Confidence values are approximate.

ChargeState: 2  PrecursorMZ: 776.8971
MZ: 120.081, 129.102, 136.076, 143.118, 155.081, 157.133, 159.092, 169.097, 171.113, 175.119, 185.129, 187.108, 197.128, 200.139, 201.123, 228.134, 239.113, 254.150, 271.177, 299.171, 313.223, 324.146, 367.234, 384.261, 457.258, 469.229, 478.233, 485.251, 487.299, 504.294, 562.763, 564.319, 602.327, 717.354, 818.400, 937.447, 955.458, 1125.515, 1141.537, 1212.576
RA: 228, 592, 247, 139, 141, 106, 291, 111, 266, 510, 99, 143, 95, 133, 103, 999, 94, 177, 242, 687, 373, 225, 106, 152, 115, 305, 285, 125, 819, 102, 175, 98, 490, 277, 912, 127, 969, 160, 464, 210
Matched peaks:
143.12 → a2
157.13 → internal LA-CO
159.09 → Imm-W
171.11 → b2
175.12 → y1
185.13 → internal LA
200.14 → a3
228.13 → b3
239.11 → internal HT
271.18 → y2-NH3
299.17 → internal GGLA
324.15 → internal WH
469.23 → y8-H2O^2+
478.23 → y8^2+
487.30 → y4
562.76 → y9-NH3^2+
602.33 → y5
717.35 → y6
818.40 → y7
937.45 → y8-H2O
955.46 → y8
1141.54 → y9
1212.58 → y10
Sequence: IGGLAWHTDDQALR
How sure: very strong, 99%
Modified residues: none
Calculated mass: 1551.7794 Da
Backbone bonds with an ion: 10 of 13
Protein match: RRM domain-containing protein (AA0117_g6908, A0A4Q4NDN9)
Protein positions: 6-19
Neutral mass: 1551.780 Da
Peptide ends: one end was not made by the enzyme

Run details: The sample: organism: Alternaria alternata; material: resting conidia. The proteins were cleaved with trypsin. Data acquired on Q Exactive.